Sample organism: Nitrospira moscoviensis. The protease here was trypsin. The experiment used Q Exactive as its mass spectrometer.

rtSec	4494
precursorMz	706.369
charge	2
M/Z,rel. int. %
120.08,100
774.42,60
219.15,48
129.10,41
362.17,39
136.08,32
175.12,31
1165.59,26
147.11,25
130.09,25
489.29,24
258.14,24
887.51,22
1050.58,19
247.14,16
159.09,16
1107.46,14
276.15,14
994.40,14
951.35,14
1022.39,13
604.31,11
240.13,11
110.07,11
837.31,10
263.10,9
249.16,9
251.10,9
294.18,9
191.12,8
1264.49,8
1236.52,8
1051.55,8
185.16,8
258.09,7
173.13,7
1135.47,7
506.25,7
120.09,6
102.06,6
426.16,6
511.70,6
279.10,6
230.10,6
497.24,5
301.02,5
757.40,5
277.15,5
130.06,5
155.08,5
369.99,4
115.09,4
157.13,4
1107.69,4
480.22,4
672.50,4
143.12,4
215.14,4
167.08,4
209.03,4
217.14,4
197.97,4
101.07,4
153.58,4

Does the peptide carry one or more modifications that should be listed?
Negative.

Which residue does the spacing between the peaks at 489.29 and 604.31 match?
Gap 115.02: aspartate (D), residue mass 115.03.

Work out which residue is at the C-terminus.
Residue: arginine (R).

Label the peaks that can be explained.
175.12 -> y1, 489.29 -> y3, 604.31 -> y4, 774.42 -> y6, 887.51 -> y7, 1050.58 -> y8, 1165.59 -> y9, 247.14 -> b2, 362.17 -> b3, 219.15 -> a2, 249.16 -> int. YL-CO, 251.10 -> int. DY-CO, 263.10 -> int. FD, 277.15 -> int. YL, 279.10 -> int. DY, 426.16 -> int. FDY, 120.08 -> imm F, 136.08 -> imm Y, 159.09 -> imm W

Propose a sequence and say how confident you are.
1. VFDYLGLDWKR - 0.99

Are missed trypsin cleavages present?
missed=1; after K10.

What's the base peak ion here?
Assignment for m/z 120.08: imm F, i.e. the immonium ion of phenylalanine.